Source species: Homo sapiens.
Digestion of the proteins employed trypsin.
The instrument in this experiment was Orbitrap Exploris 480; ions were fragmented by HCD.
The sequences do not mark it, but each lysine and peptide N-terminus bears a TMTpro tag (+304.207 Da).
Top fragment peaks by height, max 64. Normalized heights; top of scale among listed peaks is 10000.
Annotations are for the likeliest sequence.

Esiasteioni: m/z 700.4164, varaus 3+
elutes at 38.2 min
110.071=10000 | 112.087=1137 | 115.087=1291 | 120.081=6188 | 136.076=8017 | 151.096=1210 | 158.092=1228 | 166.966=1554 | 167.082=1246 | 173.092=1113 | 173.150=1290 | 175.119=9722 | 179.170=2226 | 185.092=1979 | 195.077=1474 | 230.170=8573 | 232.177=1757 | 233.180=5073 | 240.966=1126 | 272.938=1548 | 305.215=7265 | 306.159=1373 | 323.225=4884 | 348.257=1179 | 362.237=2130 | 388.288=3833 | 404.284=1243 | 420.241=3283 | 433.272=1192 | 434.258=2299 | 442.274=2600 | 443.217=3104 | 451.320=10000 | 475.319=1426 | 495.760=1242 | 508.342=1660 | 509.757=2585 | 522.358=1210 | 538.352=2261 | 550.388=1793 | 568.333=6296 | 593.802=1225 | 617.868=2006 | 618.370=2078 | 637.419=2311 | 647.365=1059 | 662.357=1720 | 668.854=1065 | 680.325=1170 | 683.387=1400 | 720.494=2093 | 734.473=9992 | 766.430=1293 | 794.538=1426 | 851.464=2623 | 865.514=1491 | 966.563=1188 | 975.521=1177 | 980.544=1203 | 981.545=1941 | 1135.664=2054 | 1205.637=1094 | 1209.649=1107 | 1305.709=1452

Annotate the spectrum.
y1 = 451.320, y2 = 550.388, y3 = 637.419, y4 = 734.473, y5 = 865.514, y9 = 1305.709, b1 = 362.237, b2 = 794.538, b5 = 1135.664, b5^2 = 568.333, b6^2 = 617.868, b7^2 = 683.387, b9-18^2 = 766.430, intact tag = 305.215, b6^2+i = 618.370

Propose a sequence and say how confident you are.
GKPEDVMPSVK
Chance of being right: 0.99
Competing matches: none found

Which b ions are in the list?
b1, b2, b5, b6 and b7.

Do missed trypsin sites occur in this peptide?
Missed sites: 0.